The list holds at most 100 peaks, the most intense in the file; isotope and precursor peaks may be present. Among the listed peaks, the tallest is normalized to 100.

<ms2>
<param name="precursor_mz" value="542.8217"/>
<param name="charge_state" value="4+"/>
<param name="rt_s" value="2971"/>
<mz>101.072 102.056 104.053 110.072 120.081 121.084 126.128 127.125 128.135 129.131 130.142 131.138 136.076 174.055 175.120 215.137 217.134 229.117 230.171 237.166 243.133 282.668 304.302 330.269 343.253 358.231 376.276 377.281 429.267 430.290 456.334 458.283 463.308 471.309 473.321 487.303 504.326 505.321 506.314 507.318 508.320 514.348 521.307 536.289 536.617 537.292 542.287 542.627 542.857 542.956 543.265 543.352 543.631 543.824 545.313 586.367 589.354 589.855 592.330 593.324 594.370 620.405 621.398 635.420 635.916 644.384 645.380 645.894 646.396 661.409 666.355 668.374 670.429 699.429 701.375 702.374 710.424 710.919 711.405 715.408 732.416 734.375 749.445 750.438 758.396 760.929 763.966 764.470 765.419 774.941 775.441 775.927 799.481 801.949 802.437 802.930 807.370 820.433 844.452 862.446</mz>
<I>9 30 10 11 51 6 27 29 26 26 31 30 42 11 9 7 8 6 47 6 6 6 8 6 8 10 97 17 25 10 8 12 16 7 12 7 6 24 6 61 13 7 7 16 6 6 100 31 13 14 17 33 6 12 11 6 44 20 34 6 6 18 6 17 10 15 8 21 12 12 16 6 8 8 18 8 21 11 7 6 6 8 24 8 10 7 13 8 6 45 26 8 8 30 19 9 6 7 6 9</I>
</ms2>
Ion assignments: [(376.276, "y1+"), (507.318, "y2+"), (230.171, "tag ion"), (774.941, "b9++"), (589.354, "b6++"), (136.076, "imm Y"), (592.330, "b3+"), (130.142, "tag reporter"), (102.056, "imm E"), (131.138, "tag reporter"), (127.125, "tag reporter"), (126.128, "tag reporter"), (775.441, "b9++ M+1"), (129.131, "tag reporter"), (128.135, "tag reporter"), (429.267, "b2+"), (749.445, "y4+"), (710.424, "b8++"), (645.894, "b7++"), (589.855, "b6++ M+1"), (802.437, "b5-H2O+"), (620.405, "y3+"), (377.281, "y1+ M+1"), (508.320, "y2+ M+1"), (646.396, "b7++ M+1"), (104.053, "imm M"), (358.231, "b1+"), (101.072, "imm Q"), (820.433, "b5+"), (732.416, "y4-NH3+")]
Peptide: (tmt)-QAYIDK(tmt)LEELMK(tmt), probability 99%
Molecular formula: C90[13C]12H169N18[15N]3O27S
Precursor mass error: +2.1 ppm
Explained intensity: 49%
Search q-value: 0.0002
Species: Rattus norvegicus
Observed mass: 2167.258 Da

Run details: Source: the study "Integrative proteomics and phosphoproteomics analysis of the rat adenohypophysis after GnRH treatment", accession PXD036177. Origin (species): Rattus norvegicus. Experimental condition: material: adenohypophysis; multiplexed conditions: negative control and GnRH (gonadorelin) treated. The enzyme used for digestion was trypsin. How were the spectra acquired? On Q Exactive HF, using HCD.